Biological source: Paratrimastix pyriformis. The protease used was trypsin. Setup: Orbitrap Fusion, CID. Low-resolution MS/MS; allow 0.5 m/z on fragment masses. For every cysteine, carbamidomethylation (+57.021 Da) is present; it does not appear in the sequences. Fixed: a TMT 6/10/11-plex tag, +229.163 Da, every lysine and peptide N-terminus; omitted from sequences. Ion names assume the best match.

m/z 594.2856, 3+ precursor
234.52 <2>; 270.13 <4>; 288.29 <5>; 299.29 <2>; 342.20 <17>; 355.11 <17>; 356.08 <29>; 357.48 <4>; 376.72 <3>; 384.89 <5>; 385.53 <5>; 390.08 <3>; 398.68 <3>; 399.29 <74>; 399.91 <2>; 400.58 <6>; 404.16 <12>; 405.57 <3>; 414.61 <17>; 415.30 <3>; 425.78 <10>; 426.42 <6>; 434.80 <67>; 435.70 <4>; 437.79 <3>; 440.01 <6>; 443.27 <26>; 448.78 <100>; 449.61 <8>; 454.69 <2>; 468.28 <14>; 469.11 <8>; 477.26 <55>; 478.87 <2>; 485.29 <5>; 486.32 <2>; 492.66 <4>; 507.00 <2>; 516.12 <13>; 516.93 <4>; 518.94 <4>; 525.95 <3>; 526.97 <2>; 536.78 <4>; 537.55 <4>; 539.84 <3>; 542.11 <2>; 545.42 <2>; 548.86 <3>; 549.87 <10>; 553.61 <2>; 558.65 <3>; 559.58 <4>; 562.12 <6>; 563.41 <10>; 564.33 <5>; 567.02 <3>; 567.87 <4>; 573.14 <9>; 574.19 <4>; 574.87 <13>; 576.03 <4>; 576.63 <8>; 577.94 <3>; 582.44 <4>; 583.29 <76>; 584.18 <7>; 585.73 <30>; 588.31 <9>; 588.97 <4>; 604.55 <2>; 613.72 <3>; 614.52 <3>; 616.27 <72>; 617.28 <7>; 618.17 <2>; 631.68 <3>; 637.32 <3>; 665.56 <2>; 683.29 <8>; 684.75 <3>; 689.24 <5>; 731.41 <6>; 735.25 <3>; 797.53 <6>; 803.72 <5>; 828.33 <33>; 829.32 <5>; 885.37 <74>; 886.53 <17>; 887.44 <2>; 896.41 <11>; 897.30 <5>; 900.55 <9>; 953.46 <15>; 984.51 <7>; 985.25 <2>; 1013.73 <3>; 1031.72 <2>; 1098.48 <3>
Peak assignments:
342.20,b4(2+)
399.29,b5(2+)
404.16,y3
414.61,y7(2+)
443.27,y8(2+)
448.78,b6(2+)
468.28,b2
477.26,b7(2+)
492.66,y9(2+)
549.87,y10(2+)
583.29,b9(2+)
588.31,precursor-18(3+)
613.72,y11(2+)
616.27,y5
617.28,y5 isotope
683.29,b4
828.33,y7
829.32,y7 isotope
885.37,y8
886.53,y8 isotope
896.41,b6
897.30,b6 isotope
953.46,b7
984.51,y9
1098.48,y10
Proposed peptide: THSQNVGPDPDNDR - 99%
PTMs: only the fixed ones
Chemical formula: C69[13C]4H114N23[15N]O28
Calculated mass: 1779.8339 Da
Precursor mass error: +0.6 ppm
Matched intensity: 60%
Bonds covered: 8 of 13
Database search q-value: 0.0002
Source protein: 1-phosphatidylinositol-3-phosphate 5-kinase (PAPYR_8462, A0ABQ8UHQ3)
Species: Paratrimastix pyriformis
Measured neutral mass: 1779.835 Da